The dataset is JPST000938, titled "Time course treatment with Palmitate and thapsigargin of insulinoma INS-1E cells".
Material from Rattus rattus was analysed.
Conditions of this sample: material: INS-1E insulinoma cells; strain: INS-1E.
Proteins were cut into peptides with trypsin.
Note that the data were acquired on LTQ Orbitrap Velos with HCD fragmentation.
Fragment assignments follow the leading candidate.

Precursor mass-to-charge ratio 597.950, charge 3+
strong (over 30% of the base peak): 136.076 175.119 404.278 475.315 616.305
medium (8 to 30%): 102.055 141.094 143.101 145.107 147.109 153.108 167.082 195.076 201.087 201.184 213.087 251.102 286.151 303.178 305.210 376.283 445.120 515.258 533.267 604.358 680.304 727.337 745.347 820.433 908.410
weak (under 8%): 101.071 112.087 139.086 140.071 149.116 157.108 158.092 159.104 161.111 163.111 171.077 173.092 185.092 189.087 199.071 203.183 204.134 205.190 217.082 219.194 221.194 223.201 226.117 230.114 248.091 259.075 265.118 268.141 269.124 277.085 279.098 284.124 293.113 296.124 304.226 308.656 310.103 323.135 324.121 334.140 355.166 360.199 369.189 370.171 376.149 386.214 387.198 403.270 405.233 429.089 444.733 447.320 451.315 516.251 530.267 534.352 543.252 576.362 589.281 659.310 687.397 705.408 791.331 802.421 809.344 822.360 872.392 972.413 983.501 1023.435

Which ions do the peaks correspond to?
ion	m/z
imm. Y	136.076
b(1)	404.278
b(2)	475.315
y(5)-64	616.305
y(1)	175.119
b(5)	820.433
y(6)-64	745.347
b(3)	604.358
imm. E	102.055
y(4)	533.267
intact tag	305.210
a(1)	376.283
y(7)-64	908.410
internal-AE	201.087
internal-DY-28	251.102
y(2)-17	286.151
y(2)	303.178
y(4)-18	515.258
y(5)	680.304
y(3)-17	387.198
internal-EM(+15.99)-18	259.075
internal-TD	217.082
internal-AE-28	173.092
internal-TQ	230.114
internal-YE-28	265.118
y(1)-17	158.092
a(3)	576.362
b(5)-18	802.421
y(8)-64	1023.435
internal-YE	293.113
y(6)	809.344
a(2)	447.320
internal-EM(+15.99)	277.085
b(4)-18	687.397
b(4)	705.408
y(3)-18	386.214
imm. R-17	112.087
imm. Q	101.071
internal-DY	279.098
b(6)	983.501
internal-TD-18	199.071
internal-TD-28	189.087
y(6)-18	791.331
y(1)-18	157.108
y(7)	972.413

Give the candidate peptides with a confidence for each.
(+304.21)-VAETDYEM(+15.99)ETQR [very high]

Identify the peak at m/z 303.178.
m/z 303.178 is assigned as y(2), that is, the last 2 residues (QR), charge 1+.